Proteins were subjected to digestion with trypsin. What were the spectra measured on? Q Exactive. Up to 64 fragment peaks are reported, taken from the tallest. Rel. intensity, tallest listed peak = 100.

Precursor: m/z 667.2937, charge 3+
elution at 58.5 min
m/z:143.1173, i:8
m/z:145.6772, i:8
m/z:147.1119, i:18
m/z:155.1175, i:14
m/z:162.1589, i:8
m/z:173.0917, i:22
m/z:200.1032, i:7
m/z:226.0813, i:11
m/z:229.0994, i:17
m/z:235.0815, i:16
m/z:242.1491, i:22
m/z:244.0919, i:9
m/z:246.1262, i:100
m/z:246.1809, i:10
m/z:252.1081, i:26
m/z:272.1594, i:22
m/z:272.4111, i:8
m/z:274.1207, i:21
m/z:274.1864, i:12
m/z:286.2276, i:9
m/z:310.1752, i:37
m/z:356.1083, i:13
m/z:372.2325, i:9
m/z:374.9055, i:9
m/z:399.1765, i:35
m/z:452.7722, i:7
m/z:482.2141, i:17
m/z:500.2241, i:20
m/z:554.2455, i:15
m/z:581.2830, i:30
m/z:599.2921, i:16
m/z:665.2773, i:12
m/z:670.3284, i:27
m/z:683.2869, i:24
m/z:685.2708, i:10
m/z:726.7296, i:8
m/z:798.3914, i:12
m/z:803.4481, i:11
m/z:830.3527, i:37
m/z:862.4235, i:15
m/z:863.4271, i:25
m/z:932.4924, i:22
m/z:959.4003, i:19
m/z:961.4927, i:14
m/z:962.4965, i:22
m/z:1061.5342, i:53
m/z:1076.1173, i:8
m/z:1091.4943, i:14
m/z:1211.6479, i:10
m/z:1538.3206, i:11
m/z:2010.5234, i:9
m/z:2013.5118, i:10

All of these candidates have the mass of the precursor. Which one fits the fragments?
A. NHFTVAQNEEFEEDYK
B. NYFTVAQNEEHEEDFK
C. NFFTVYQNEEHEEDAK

Best fit: A
Matched b and y ions per candidate: 12 for A, 1 for B and 1 for C.

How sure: 0.99
Assignments: y1 147.1119; b2-NH3 235.0815; b2 252.1081; int. TVA 272.1594; y2 310.1752; b3 399.1765; b4-H2O 482.2141; b4 500.2241; y4 554.2455; b5-H2O 581.2830; b5 599.2921; y5-H2O 665.2773; b6 670.3284; y5 683.2869; b7 798.3914; y6 830.3527; y7 959.4003